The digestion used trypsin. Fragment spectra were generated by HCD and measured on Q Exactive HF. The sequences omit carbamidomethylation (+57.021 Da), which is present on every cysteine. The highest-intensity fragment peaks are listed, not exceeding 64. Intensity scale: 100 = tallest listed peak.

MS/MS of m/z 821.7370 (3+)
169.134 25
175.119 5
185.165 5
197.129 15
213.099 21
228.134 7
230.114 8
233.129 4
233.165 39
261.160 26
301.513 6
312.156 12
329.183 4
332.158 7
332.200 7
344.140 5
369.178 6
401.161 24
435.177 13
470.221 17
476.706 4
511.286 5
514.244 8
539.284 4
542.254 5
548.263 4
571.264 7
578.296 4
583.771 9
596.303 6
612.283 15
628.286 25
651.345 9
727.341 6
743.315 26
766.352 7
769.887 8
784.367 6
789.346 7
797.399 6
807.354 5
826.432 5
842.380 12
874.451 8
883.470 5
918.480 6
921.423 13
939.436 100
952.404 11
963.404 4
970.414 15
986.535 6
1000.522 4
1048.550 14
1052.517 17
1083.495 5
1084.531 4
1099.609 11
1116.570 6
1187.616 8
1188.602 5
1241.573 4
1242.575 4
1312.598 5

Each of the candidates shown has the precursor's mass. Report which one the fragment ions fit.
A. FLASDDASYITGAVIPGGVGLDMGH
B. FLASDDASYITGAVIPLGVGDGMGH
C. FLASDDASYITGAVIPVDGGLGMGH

Final answer: C, FLASDDASYITGAVIPVDGGLGMGH.

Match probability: 99%
Fragment matches: {"PV-CO internal": 169.134, "PV internal": 197.129, "y2": 213.099, "GAV internal": 228.134, "TGA internal": 230.114, "a2": 233.165, "b2": 261.160, "PVD internal": 312.156, "TGAV internal": 329.183, "b3": 332.200, "y3": 344.140, "PVDG internal": 369.178, "y4": 401.161, "y10++": 470.221, "y5": 514.244, "PVDGGL internal": 539.284, "y6": 571.264, "y7": 628.286, "y8": 743.315, "b8-H2O": 789.346, "b8": 807.354, "y9": 842.380, "y10-H2O": 921.423, "y10": 939.436, "b9-H2O": 952.404, "b9": 970.414, "y11": 1052.517, "b10": 1083.495, "b12": 1241.573, "b12 isotope": 1242.575, "b13": 1312.598}